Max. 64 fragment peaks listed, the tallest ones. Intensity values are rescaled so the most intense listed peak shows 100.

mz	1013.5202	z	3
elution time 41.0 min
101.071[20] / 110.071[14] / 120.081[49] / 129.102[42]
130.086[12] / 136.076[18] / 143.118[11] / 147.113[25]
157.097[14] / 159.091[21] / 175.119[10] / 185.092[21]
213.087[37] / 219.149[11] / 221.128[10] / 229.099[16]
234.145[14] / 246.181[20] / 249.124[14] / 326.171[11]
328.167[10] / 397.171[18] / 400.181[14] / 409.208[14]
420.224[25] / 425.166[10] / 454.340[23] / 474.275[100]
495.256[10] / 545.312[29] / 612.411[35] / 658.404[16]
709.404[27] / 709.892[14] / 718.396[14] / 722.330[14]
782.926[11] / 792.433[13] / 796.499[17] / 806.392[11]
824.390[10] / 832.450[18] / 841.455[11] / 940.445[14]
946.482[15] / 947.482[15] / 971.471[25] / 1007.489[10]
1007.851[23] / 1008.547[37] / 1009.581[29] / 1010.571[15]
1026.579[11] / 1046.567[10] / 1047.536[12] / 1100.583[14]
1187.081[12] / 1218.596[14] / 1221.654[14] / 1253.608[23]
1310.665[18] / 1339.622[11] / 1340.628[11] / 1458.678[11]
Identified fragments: 147.113 y1 +K, 234.145 y2 +S, 420.224 y3 +W, 1046.567 y9, 971.471 b8, 940.445 b16(2+), 1253.608 b22(2+), 129.102 y1-H2O, 130.086 y1-NH3, 806.392 b7-H2O, 101.071 Q immonium, 110.071 H immonium, 120.081 F immonium, 136.076 Y immonium, 159.091 W immonium
Match: RYSNFVGFPLNFNGEHINTVQAIWSK, probability 45% / RYSNFVGFPINFNGEHINTVQAIWSK, probability 45%
I/L variants: identical fragment masses.
Observed mass: 3037.539 Da

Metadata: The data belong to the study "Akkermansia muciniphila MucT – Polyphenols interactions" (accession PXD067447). Organism: Akkermansia muciniphila ATCC BAA-835. Conditions of this sample: strain: MucT (ATCC BAA-835); material: cells; medium: basal medium; treatment: vehicle control; time: 21 h. Enzyme: trypsin. Note that the data were acquired on Orbitrap Exploris 480 with HCD fragmentation.